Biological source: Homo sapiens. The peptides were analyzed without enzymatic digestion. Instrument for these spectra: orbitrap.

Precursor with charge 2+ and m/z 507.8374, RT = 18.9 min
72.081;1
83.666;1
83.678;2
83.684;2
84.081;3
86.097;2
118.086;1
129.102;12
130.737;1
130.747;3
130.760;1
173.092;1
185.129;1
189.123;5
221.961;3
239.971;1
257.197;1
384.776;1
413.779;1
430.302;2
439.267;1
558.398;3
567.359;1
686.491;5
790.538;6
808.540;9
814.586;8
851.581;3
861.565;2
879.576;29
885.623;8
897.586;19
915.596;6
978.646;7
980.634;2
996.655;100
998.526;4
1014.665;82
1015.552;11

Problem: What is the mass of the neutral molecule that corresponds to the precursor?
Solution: Evaluating 2 × (m/z − 1.00728) gives 1013.660 Da.

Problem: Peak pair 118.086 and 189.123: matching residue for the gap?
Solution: That is a gap of 71.037, so it matches alanine (A) (residue mass 71.037).

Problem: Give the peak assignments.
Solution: {"1014.665": "p", "879.576": "b_8-H2O", "897.586": "b_8", "808.540": "b_7-H2O", "814.586": "y_7", "885.623": "y_8", "686.491": "y_6", "189.123": "y_2", "558.398": "y_5", "84.081": "imm(K-NH3)", "430.302": "y_4", "86.097": "imm(L/I)", "72.081": "imm(V)", "118.086": "y_1", "567.359": "b_5-H2O", "439.267": "b_4-H2O", "413.779": "b_7^2+", "173.092": "a_2"}

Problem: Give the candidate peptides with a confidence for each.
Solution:
1. EAKKKKLAV | 0.99

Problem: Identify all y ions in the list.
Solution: y1, y2, y4, y5, y6, y7 and y8.

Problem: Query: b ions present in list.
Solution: b7 and b8.

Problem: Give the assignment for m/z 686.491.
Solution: At m/z 686.491 the ion is y_6, which denotes the last 6 residues (KKKLAV), charge 1+.

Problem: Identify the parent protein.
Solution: Ras GTPase-activating-like protein IQGAP1 (IQGAP1, P46940), residues 670 to 678.